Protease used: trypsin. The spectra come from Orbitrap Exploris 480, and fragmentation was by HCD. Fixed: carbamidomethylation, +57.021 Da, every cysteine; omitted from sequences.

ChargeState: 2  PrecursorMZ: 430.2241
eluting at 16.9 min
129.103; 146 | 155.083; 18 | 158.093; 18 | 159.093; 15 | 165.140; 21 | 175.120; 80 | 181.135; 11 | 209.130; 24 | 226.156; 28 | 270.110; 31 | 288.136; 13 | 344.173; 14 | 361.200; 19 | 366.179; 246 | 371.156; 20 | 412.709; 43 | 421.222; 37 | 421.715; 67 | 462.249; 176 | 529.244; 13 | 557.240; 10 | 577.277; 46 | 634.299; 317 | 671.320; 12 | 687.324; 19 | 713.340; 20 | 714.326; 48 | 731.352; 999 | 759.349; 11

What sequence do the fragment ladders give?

Neutral mass 858.434 Da (precursor m/z 430.2241, 2+).

y ions in order from the C-terminus, measured from water plus a proton (19.018):
y1 175.120: +156.102 = R
y2 361.200: +186.080 = W
y3 462.249: +101.049 = T
y4 577.277: +115.028 = D
y5 634.299: +57.022 = G
y6 731.352: +97.053 = P
From the final y ion to the whole peptide (MH+): 128.09 = K

Sequence matched: KPGDTWR (theoretical mass 858.435 Da).

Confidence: very high, 99%
Marked peaks:
| m/z | ion |
|---|---|
| 155.08 | internal-PG |
| 158.09 | y1-NH3 |
| 159.09 | immonium W |
| 175.12 | y1 |
| 209.13 | b2-NH3 |
| 226.16 | b2 |
| 270.11 | internal-PGD |
| 288.14 | internal-TW |
| 344.17 | y2-NH3 |
| 361.20 | y2 |
| 366.18 | y6++ |
| 371.16 | internal-PGDT |
| 421.22 | precursor-H2O++ |
| 421.72 | precursor-NH3++ |
| 462.25 | y3 |
| 557.24 | internal-PGDTW |
| 577.28 | y4 |
| 634.30 | y5 |
| 713.34 | y6-H2O |
| 714.33 | y6-NH3 |
| 731.35 | y6 |